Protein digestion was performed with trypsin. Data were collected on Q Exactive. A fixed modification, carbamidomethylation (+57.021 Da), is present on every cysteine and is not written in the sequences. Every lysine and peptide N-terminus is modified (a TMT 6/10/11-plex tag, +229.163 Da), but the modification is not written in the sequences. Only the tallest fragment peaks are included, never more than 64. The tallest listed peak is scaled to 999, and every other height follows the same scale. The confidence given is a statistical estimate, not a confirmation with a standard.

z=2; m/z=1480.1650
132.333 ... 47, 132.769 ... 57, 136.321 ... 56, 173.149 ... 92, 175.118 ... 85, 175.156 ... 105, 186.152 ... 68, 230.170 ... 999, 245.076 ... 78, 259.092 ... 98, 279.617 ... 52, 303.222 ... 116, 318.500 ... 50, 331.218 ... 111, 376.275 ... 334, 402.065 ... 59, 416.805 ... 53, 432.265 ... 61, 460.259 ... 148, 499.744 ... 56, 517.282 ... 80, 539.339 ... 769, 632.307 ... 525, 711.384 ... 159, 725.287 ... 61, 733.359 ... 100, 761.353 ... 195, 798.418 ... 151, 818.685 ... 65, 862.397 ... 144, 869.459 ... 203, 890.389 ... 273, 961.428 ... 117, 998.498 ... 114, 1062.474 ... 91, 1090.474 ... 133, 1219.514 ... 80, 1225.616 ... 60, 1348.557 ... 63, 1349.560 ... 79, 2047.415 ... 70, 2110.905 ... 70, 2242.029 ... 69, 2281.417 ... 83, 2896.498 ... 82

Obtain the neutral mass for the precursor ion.
2958.315 Da, from (m/z − 1.00728) × 2.

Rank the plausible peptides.
TEGDEEAEEEQEENLEASGDYK
Assignment confidence: firm
Alternatives: none found

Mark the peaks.
y1 = 376.275, y2 = 539.339, y4 = 711.384, y5 = 798.418, y6 = 869.459, y7 = 998.498, y9 = 1225.616, b1 = 331.218, b2 = 460.259, b3 = 517.282, b4 = 632.307, b5 = 761.353, b6 = 890.389, b7 = 961.428, b8 = 1090.474, b9 = 1219.514, b10 = 1348.557, y11-18^2 = 733.359, y13-17^2 = 862.397, a1 = 303.222, a2 = 432.265, a8 = 1062.474, DE internal = 245.076, EE internal = 259.092, cleaved tag = 230.170, b10 isotope = 1349.560

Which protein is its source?
X-ray repair cross-complementing protein 6 (XRCC6, P12956), residues 10 to 31.

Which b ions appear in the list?
b1, b2, b3, b4, b5, b6, b7, b8, b9 and b10.